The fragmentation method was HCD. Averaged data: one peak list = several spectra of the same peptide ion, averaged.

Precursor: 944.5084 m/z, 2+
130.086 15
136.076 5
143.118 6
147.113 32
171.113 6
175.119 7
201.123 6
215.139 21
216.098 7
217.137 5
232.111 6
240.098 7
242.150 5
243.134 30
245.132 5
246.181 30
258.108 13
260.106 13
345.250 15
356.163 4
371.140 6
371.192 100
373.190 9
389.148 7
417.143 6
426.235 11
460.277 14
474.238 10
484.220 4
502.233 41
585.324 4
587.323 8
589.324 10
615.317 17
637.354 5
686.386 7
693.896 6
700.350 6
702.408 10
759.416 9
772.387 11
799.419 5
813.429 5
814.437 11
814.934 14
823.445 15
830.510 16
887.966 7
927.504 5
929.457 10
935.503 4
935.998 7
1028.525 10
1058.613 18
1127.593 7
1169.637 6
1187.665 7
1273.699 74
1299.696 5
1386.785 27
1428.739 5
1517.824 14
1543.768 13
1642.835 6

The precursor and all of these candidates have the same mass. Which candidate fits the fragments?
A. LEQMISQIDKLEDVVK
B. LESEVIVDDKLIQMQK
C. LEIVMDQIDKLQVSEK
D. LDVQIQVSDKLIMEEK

It is A, LEQMISQIDKLEDVVK. Number of matched b and y ions: 24 for A, 4 for B, 5 for C and 2 for D.

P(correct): 0.99
What each peak is: 130.086 (y1-NH3) | 147.113 (y1) | 201.123 (int. IS) | 215.139 (a2) | 216.098 (int. SQ) | 217.137 (int. MI-CO) | 232.111 (int. QM-CO) | 240.098 (int. EQ-H2O) | 242.150 (int. QI) | 243.134 (b2) | 245.132 (int. MI) | 246.181 (y2) | 258.108 (int. EQ) | 260.106 (int. QM) | 345.250 (y3) | 371.140 (int. EQM-H2O) | 371.192 (b3) | 373.190 (int. QMI) | 389.148 (int. EQM) | 460.277 (y4) | 474.238 (a4) | 484.220 (b4-H2O) | 502.233 (b4) | 585.324 (y10-NH3++) | 587.323 (a5) | 589.324 (y5) | 615.317 (b5) | 637.354 (y11++) | 693.896 (y12++) | 702.408 (y6) | 759.416 (y13++) | 772.387 (b13++) | 814.437 (y14-H2O++) | 814.934 (y14-NH3++) | 823.445 (y14++) | 887.966 (y15++) | 935.503 (parent-H2O++) | 935.998 (parent-NH3++) | 1058.613 (y9) | 1169.637 (y10-NH3) | 1273.699 (y11) | 1299.696 (b11) | 1386.785 (y12) | 1428.739 (b12) | 1517.824 (y13) | 1543.768 (b13) | 1642.835 (b14)